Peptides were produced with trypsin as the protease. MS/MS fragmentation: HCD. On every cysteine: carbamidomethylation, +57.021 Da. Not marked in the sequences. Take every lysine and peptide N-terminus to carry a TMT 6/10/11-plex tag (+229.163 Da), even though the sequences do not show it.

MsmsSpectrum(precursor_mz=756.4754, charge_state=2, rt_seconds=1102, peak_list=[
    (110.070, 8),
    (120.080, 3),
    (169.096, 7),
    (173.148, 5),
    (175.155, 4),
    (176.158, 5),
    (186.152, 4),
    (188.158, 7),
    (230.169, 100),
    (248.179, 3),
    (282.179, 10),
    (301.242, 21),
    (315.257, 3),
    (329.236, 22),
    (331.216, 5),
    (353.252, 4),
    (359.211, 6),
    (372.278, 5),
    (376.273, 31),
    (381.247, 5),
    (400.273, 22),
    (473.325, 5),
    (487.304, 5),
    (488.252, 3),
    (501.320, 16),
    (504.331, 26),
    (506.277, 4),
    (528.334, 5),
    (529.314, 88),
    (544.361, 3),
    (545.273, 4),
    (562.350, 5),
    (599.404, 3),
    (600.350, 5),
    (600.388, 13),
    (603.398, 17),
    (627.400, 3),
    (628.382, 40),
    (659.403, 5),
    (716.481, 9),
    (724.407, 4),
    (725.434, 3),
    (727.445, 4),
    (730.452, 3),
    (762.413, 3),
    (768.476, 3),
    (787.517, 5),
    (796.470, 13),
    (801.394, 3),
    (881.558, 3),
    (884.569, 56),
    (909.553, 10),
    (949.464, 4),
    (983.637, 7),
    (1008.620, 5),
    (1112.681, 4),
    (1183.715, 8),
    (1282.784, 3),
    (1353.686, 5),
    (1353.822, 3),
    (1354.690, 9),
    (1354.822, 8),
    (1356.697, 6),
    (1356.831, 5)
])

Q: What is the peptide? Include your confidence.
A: VAEVPALVQK [firm, 99%]

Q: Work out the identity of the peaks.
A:
230.169,tag ion
529.314,b3
884.569,y6
628.382,b4
376.273,y1
504.331,y2
400.273,b2
329.236,b1
301.242,a1
603.398,y3
501.320,a3
600.388,a4
796.470,b6
909.553,b7
282.179,int PAL
716.481,y4
1183.715,y9
169.096,int PA
983.637,y7
372.278,a2
1008.620,b8
787.517,y5
381.247,int VPAL
487.304,y2-17
1112.681,y8
725.434,b5
768.476,a6
881.558,a7